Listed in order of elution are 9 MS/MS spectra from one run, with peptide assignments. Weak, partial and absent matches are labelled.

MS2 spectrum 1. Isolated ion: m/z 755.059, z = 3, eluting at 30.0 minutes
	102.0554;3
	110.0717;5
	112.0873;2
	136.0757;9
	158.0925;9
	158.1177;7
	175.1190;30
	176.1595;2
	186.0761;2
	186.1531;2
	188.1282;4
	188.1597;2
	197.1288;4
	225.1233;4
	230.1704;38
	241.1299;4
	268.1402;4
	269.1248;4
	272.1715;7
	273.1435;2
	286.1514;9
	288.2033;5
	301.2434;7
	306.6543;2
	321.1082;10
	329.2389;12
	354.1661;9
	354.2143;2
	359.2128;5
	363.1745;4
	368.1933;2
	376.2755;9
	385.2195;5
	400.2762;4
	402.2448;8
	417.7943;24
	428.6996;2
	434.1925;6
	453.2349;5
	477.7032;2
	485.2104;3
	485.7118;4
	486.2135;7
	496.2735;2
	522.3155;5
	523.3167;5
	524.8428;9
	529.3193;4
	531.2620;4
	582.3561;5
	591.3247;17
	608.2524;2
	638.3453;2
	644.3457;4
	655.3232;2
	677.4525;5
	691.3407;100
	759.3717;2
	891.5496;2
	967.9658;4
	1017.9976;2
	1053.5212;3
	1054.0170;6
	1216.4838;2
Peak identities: 376.28 y1 +K[+229.1629]; 417.79 y3^2+ +TK[+229.1629]; 524.84 y5^2+ +VD; 582.36 y6^2+ +D; 967.97 y13^2+; 329.24 b1 +[+229.1629]-V; 400.28 b2 +A; 529.32 b3 +E; 644.35 b4 +D; 759.37 b5 +D; 301.24 a1; 102.06 imm. E; 230.17 cleaved tag
Sequence: [+229.1629]-VAEDDED[-18.0106]DDVDTK[+229.1629]K[+229.1629] (confidence 0.40) / [+229.1629]-VAEDDEDD[-18.0106]DVDTK[+229.1629]K[+229.1629] (confidence 0.40) / [+229.1629]-VAEDDE[-18.0106]DDDVDTK[+229.1629]K[+229.1629] (confidence 0.05) / [+229.1629]-VAEDDEDDD[-18.0106]VDTK[+229.1629]K[+229.1629] (confidence 0.05)
Same sequence; the site is what is uncertain.

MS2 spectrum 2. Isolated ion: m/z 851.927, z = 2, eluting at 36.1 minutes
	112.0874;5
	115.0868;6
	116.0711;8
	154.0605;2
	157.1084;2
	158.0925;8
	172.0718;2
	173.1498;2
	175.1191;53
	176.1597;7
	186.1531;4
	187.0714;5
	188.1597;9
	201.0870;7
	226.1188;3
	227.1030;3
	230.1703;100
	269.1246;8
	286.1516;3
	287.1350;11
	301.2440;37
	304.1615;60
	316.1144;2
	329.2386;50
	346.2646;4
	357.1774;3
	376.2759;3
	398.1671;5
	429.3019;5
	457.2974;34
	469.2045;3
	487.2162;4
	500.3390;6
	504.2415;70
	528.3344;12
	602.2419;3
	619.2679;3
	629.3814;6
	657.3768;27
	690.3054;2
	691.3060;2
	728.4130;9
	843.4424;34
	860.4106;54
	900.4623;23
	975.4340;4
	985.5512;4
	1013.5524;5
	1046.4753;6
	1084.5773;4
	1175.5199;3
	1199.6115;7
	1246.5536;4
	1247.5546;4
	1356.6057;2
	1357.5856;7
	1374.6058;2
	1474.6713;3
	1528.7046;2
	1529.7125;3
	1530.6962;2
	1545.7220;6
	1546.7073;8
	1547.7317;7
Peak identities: 175.12 y1 +R; 304.16 y2 +E; 504.24 y4 +AE; 619.27 y5 +D; 690.31 y6 +A; 860.41 y8 +GL; 975.43 y9 +D; 1046.48 y10 +A; 1175.52 y11 +E; 1246.55 y12 +A; 1374.61 y13 +Q; 329.24 b1 +[+229.1629]-V; 457.30 b2 +Q; 528.33 b3 +A; 657.38 b4 +E; 728.41 b5 +A; 843.44 b6 +D; 900.46 b7 +G; 1013.55 b8 +L; 1084.58 b9 +A; 1199.61 b10 +D; 157.11 y1-H2O; 158.09 y1-NH3; 286.15 y2-H2O; 287.14 y2-NH3; 487.22 y4-NH3; 602.24 y5-NH3; 1356.61 y13-H2O; 1357.59 y13-NH3; 301.24 a1; 429.30 a2; 500.34 a3; 629.38 a4; 985.55 a8; 187.07 int(AD); 201.09 int(AE); 316.11 int(EAD); 357.18 int(ADGL); 112.09 imm. R-NH3; 230.17 cleaved tag; 1247.55 y12 isotope
Sequence: [+229.1629]-VQAEADGLADAEER (confidence 0.99)
Molecular formula: C67[13C]4H116N19[15N]O28; From protein: Myosin-4 (Myh4, Q5SX39)

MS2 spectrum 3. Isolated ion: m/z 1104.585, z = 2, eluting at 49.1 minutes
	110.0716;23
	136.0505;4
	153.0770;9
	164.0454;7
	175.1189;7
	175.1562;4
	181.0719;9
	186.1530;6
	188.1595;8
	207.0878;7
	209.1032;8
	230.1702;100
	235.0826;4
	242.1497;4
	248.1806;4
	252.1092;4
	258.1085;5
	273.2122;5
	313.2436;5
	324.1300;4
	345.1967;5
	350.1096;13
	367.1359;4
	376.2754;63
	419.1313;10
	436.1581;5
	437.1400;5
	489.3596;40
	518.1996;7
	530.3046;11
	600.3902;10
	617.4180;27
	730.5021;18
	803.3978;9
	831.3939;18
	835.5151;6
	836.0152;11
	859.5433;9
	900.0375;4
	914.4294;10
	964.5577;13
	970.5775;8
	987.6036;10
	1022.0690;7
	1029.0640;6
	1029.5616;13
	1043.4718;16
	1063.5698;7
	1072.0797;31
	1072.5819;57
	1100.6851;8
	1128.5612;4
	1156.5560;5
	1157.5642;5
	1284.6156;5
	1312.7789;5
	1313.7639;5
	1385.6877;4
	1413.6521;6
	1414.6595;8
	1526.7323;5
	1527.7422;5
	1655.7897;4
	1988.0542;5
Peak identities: 376.28 y1 +K[+229.1629]; 489.36 y2 +L; 617.42 y3 +Q; 730.50 y4 +I; 859.54 y5 +E; 987.60 y6 +Q; 1100.69 y7 +L; 345.20 b1 +[+229.1629]-D; 831.39 b4 +EEK[+100.0160]; 600.39 y3-NH3; 970.58 y6-NH3; 914.43 b5-CH4SO; 1043.47 b6-CH4SO; 1156.56 b7-CH4SO; 1284.62 b8-CH4SO; 1413.65 b9-CH4SO; 1526.73 b10-CH4SO; 803.40 a4; 1072.08 precursor-CH4SO^2+; 230.17 cleaved tag; 1072.58 precursor-CH4SO^2+ isotope; 1157.56 b7-CH4SO isotope; 1414.66 b9-CH4SO isotope; 1527.74 b10-CH4SO isotope
Sequence: [+229.1629]-DEEK[+100.0160]M[+15.9949]ELQEIQLK[+229.1629] with an M+1 precursor (confidence 0.45) / [+229.1629]-DEEK[+100.0160]M[+15.9949]EIQEIQLK[+229.1629] with an M+1 precursor (confidence 0.45)
I/L variants: identical fragment masses.

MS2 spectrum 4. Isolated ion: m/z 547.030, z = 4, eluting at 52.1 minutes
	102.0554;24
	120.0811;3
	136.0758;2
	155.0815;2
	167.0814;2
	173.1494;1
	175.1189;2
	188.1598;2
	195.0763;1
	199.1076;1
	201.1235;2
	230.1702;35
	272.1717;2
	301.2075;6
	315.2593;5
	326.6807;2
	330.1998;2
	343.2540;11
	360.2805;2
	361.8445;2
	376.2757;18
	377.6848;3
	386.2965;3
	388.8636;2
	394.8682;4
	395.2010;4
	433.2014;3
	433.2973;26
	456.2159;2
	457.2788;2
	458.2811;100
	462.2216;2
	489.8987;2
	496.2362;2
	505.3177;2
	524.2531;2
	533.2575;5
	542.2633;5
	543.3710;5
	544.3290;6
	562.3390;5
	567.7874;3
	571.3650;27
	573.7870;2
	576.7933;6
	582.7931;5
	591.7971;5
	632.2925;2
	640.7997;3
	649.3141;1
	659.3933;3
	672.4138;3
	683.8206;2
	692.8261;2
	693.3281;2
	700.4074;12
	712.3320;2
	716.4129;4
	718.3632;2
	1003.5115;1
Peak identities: 376.28 y1 +K[+229.1629]; 433.30 y2 +G; 562.34 y3 +E; 659.39 y4 +P; 330.20 y4^2+; 716.41 y5 +G; 542.26 y8^2+ +SLE[+37.9469]; 591.80 y9^2+ +V; 649.31 y10^2+ +D; 692.83 y11^2+ +S; 343.25 b1 +[+229.1629]-L; 458.28 b2 +D; 571.37 b3 +I; 700.41 b4 +E; 1003.51 b7 +TSD; 544.33 y3-H2O; 433.20 y6-H2O^2+; 533.26 y8-H2O^2+; 582.79 y9-H2O^2+; 640.80 y10-NH3^2+; 683.82 y11-H2O^2+; 315.26 a1; 543.37 a3; 672.41 a4; 155.08 int(GP); 201.12 int(SL); 102.06 imm. E; 230.17 cleaved tag; 693.33 y11^2+ isotope
Sequence: [+229.1629]-LDIETSDVSLEGPEGK[+229.1629] plus a calcium ion in place of two protons (+37.947 Da), site not determined (confidence 0.90)
From protein: AHNAK nucleoprotein (Ahnak, E9Q616)

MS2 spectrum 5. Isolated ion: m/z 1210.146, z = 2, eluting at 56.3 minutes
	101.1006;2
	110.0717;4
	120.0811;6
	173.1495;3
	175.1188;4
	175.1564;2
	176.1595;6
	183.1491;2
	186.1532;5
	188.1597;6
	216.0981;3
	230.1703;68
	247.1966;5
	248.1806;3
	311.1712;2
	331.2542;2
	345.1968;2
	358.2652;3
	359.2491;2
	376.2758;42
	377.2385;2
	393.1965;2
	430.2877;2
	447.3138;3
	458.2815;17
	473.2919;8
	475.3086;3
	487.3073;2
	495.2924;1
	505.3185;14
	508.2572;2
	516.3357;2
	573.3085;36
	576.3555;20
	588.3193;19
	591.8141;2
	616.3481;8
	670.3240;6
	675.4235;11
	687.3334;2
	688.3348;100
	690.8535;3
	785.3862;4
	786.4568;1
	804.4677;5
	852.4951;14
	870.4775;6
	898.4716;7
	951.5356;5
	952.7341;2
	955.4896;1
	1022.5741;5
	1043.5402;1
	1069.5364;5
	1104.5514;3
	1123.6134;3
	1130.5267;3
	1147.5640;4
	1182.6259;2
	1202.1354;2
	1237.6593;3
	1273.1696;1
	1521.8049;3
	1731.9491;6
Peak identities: 376.28 y1 +K[+229.1629]; 505.32 y2 +E; 576.36 y3 +A; 675.42 y4 +V; 804.47 y5 +E; 951.54 y6 +F; 1022.57 y7 +A; 1123.61 y8 +T; 1237.66 y9 +N; 1521.80 y12 +GNL; 1731.95 y14 +PI; 458.28 b1 +[+229.1629]-K[+100.0160]; 573.31 b2 +D; 688.33 b3 +D; 785.39 b4 +P; 898.47 b5 +I; 955.49 b6 +G; 1069.54 b7 +N; 1182.63 b8 +L; 591.81 b8^2+; 358.27 y1-H2O; 359.25 y1-NH3; 487.31 y2-H2O; 786.46 y5-H2O; 670.32 b3-H2O; 430.29 a1; 870.48 a5; 216.10 int(NT); 495.29 int(PIGNL); 120.08 imm. F; 230.17 cleaved tag
Sequence: [+229.1629]-K[+100.0160]DDPIGNLNTAFEVAEK[+229.1629] (confidence 0.90)
Molecular formula: C101[13C]8H173N23[15N]2O36; From protein: Alpha-actinin-3 (Actn3, O88990)

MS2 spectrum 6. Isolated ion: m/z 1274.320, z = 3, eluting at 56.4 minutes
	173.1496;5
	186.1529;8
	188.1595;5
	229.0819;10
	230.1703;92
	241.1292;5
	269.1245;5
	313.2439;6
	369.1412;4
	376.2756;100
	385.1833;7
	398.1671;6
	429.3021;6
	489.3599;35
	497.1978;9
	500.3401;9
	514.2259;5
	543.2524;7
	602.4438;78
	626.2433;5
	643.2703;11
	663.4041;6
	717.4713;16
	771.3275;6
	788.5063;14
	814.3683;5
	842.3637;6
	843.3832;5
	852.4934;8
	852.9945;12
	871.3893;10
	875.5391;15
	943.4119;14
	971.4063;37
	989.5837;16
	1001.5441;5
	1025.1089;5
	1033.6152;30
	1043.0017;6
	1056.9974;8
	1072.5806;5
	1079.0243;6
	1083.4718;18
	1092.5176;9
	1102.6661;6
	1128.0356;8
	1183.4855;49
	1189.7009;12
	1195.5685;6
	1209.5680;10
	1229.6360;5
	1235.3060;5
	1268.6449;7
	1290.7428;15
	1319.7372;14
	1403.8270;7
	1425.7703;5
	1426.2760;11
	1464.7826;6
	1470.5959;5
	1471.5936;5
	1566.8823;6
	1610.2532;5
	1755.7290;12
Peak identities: 376.28 y1 +K[+229.1629]; 489.36 y2 +L; 602.44 y3 +L; 717.47 y4 +D; 788.51 y5 +A; 875.54 y6 +S; 989.58 y7 +N; 1102.67 y8 +L; 1189.70 y9 +S; 1290.74 y10 +T; 1403.83 y11 +L; 1566.88 y12 +Y; 1057.00 b16^2+; 1092.52 b17^2+ +A; 1128.04 b18^2+ +A; 1209.57 b19^2+ +Y; 1610.25 b27^2+; 1268.64 precursor-NH3^3+; 543.25 int(REEQ); 230.17 cleaved tag
Sequence: [+229.1629]-QREEQAEPDGTEVADK[+100.0160]AAYLTSLNSADLLK[+229.1629] (confidence 0.35)

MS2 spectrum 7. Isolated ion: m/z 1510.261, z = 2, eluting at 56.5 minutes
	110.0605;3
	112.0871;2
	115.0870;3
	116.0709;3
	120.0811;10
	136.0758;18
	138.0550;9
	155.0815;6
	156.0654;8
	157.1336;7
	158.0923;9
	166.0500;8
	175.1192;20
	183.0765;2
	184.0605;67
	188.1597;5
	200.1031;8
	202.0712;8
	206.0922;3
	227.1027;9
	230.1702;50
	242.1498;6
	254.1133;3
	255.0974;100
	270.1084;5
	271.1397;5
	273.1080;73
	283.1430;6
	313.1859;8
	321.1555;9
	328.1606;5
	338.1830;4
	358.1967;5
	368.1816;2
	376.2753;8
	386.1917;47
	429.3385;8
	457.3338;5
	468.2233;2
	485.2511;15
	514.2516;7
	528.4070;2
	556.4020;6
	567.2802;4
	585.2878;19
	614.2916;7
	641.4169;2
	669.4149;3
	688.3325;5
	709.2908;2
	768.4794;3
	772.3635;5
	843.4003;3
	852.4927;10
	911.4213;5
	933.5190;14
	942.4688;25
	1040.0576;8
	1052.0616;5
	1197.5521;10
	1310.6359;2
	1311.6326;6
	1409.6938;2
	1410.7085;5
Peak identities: 175.12 y1 +R; 338.18 y2 +Y; 485.25 y3 +F; 614.29 y4 +E; 772.36 y6 +AS; 843.40 y7 +A; 942.47 y8 +V; 158.09 y1-NH3; 321.16 y2-NH3; 468.22 y3-NH3; 1197.55 y11-CH4SO; 1310.64 y12-CH4SO; 112.09 imm. R-NH3; 120.08 imm. F; 136.08 imm. Y; 230.17 cleaved tag; 1311.63 y12-CH4SO isotope
Sequence: [+229.1629]-TAIQAAGYPDK[+100.0160]VVIGM[+15.9949]DVAASEFYR with an M+2 precursor (confidence 0.35)

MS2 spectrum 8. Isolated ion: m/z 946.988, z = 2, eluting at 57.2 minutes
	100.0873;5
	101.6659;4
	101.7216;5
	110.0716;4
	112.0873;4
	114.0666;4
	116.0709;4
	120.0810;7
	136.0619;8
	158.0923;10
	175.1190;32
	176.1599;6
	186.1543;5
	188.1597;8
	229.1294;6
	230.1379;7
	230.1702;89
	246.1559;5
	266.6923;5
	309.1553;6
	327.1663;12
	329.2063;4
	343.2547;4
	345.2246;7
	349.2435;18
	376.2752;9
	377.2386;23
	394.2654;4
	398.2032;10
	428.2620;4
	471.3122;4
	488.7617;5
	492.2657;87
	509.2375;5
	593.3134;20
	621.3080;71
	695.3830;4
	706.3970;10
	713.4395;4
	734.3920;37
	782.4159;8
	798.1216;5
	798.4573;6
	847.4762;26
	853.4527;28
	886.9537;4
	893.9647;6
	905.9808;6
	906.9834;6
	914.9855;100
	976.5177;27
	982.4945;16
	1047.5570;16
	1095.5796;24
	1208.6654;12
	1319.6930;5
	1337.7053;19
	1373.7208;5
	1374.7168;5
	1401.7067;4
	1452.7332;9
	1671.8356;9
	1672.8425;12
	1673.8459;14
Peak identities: 175.12 y1 +R; 246.16 y2 +A; 345.22 y3 +V; 377.24 b1 +[+229.1629]-F; 492.27 b2 +D; 621.31 b3 +E; 734.39 b4 +I; 847.48 b5 +L; 976.52 b6 +E; 1047.56 b7 +A; 1401.71 b11; 158.09 y1-NH3; 229.13 y2-NH3; 428.26 y4-CH4SO; 695.38 y7-CH4SO; 782.42 y8-CH4SO; 853.45 y9-CH4SO; 982.49 y10-CH4SO; 1095.58 y11-CH4SO; 1208.67 y12-CH4SO; 1337.71 y13-CH4SO; 1452.73 y14-CH4SO; 349.24 a1; 593.31 a3; 706.40 a4; 1373.72 a11; 914.99 precursor-CH4SO^2+; 112.09 imm. R-NH3; 120.08 imm. F; 230.17 cleaved tag; 1374.72 a11 isotope
Sequence: [+229.1629]-FDEILEASD[-18.0106]GIM[+15.9949]VAR (confidence 0.60) / [+229.1629]-FDEILEAS[-18.0106]DGIM[+15.9949]VAR (confidence 0.15)
Same sequence; the site is what is uncertain.

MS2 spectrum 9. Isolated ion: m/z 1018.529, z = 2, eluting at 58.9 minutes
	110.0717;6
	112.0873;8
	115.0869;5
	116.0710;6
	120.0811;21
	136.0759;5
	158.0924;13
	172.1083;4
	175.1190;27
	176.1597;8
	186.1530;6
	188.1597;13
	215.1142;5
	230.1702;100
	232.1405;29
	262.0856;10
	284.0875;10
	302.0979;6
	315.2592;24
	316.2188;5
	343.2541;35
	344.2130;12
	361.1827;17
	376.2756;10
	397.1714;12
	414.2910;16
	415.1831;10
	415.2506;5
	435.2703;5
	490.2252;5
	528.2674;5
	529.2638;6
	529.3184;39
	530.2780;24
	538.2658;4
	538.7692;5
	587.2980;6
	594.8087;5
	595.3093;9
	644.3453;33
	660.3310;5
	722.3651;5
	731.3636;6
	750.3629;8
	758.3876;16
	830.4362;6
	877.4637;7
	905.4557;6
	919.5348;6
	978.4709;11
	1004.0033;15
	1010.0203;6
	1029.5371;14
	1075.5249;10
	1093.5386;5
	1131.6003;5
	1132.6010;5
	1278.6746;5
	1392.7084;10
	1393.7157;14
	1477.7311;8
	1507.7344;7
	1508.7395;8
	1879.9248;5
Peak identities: 175.12 y1 +R; 232.14 y2 +G; 361.18 y3 +E; 490.23 y4 +E; 660.33 y6 +AV; 731.36 y7 +A; 830.44 y8 +V; 1131.60 y11 +STI; 1278.67 y12 +F; 1392.71 y13 +N; 1507.73 y14 +D; 343.25 b1 +[+229.1629]-L; 414.29 b2 +A; 529.32 b3 +D; 644.35 b4 +D; 758.39 b5 +N; 905.46 b6 +F; 1093.54 b8 +ST; 158.09 y1-NH3; 215.11 y2-NH3; 1075.52 b8-H2O; 315.26 a1; 877.46 a6; 1010.02 precursor-NH3^2+; 302.10 int(ADD); 415.18 int(VEEG); 112.09 imm. R-NH3; 120.08 imm. F; 230.17 cleaved tag; 1132.60 y11 isotope; 1393.72 y13 isotope; 1508.74 y14 isotope
Sequence: [+229.1629]-LADDNFSTIVAAVEEGR (confidence 0.99)
Molecular formula: C85[13C]4H143N22[15N]O31

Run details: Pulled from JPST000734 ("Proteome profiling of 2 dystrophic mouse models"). The sample derives from Mus musculus. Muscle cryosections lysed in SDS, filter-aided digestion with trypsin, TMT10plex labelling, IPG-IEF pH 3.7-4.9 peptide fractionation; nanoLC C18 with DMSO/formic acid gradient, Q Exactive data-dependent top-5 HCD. Recorded for this sample: strain: C57BL/6 background; material: tibialis anterior muscle; health: mixed: healthy and Duchenne muscular dystrophy models; multiplexed genotypes: wild type, mdx, mdx52 (3 mice each); fraction: IEF fraction 07. Peptides were produced with trypsin as the protease. Instrument and fragmentation method: Q Exactive, HCD.